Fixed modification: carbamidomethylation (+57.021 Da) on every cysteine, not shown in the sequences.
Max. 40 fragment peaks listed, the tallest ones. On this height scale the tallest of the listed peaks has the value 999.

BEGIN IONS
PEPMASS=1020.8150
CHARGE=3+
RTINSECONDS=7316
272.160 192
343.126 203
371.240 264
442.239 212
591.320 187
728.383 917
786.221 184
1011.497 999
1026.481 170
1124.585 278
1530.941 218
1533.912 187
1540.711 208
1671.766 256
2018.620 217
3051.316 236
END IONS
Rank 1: AISEEGDVLLAYEMNGEDIPADHGYPVR (about even)
Neutral mass: 3059.423 Da
Fragment annotation: 371.240 (y3) | 591.320 (y5) | 728.383 (y6) | 1011.497 (y9) | 1124.585 (y10) | 272.160 (b3)

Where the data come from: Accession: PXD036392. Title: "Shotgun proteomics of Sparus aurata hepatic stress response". Organism: Sparus aurata. Sample details: material: liver; trial: overcrowding; time: 54 days. The protease here was trypsin. Spectrometer: Q Exactive.